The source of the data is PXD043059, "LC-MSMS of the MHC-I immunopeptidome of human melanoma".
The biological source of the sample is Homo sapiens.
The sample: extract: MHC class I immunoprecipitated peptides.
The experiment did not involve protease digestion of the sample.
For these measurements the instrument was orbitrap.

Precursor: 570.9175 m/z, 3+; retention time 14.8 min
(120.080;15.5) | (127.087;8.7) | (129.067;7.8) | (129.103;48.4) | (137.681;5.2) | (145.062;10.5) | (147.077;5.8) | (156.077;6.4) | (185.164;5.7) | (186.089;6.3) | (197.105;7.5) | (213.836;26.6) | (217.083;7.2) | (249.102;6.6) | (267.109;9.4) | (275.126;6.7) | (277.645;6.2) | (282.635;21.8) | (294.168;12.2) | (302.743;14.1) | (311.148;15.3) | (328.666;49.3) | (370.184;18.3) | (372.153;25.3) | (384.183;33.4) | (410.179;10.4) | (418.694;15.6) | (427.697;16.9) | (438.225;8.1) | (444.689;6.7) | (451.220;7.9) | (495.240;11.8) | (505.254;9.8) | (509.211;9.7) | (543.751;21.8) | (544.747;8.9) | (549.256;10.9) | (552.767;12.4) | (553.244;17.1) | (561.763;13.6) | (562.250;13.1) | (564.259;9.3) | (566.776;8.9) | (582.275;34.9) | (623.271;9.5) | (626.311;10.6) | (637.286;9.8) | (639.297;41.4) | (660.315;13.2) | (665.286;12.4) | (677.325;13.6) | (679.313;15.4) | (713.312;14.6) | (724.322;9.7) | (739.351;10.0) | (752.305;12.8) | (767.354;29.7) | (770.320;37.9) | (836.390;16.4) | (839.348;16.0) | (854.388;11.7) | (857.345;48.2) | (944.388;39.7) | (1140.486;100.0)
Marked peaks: 372.153 = y3 +HES, 509.211 = y4 +H, 713.312 = y6 +FG, 770.320 = y7 +G, 857.345 = y8 +S, 944.388 = y9 +S, 294.168 = b2 +RH, 438.225 = b4 +GS, 495.240 = b5 +G, 582.275 = b6 +S, 639.297 = b7 +G, 767.354 = b8 +Q, 384.183 = b8++, 854.388 = b9 +S, 427.697 = b9++, 217.083 = y2-H2O, 752.305 = y7-H2O, 839.348 = y8-H2O, 564.259 = b6-H2O, 282.635 = b6-H2O++, 311.148 = b7-H2O++, 418.694 = b9-H2O++, 145.062 = internal GS, 186.089 = internal GQ, 267.109 = internal HE, 275.126 = internal HH, 120.080 = imm. F
Suggested sequence: RHGSGSGQSSGFGHHES
Confidence: almost certain
Modifications: none; Molecular formula: C68H99N27O26; Precursor error: +3.0 ppm; Share of listed intensity explained: 47%; Bond coverage: 11 of 16; Protein's organism: Homo sapiens